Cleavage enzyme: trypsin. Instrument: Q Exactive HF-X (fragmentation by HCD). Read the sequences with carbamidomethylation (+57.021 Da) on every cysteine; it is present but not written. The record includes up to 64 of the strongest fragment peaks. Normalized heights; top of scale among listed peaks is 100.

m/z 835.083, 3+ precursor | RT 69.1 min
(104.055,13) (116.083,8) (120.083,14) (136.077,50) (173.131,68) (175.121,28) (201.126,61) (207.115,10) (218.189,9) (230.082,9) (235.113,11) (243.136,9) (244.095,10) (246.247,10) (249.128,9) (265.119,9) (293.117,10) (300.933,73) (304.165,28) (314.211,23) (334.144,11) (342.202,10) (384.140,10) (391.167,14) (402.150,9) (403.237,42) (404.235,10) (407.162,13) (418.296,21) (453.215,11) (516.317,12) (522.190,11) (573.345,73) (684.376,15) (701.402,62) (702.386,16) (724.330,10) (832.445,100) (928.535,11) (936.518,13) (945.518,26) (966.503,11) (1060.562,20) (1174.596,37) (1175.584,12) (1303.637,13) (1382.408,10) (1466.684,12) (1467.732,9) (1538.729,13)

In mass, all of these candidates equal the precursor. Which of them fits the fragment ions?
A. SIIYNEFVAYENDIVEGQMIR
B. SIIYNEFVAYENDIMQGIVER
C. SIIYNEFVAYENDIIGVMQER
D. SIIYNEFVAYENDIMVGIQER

The answer is B. Totals of matched b and y ions: 10 for A, 15 for B, 11 for C and 12 for D.

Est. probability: 0.90
Ion assignments: 175.12 y1 +R; 304.17 y2 +E; 403.24 y3 +V; 516.32 y4 +I; 573.35 y5 +G; 701.40 y6 +Q; 832.45 y7 +M; 945.52 y8 +I; 1060.56 y9 +D; 1174.60 y10 +N; 1303.64 y11 +E; 1466.68 y12 +Y; 201.13 b2 +SI; 314.21 b3 +I; 966.50 b8; 684.38 y6-NH3; 342.20 y6-H2O^2; 173.13 a2; 207.12 internal AY-CO; 230.08 internal ND; 235.11 internal AY; 244.10 internal NE; 293.12 internal YE; 391.17 internal NEF; 407.16 internal YNE; 522.19 internal YEND; 104.06 imm. M; 120.08 imm. F; 136.08 imm. Y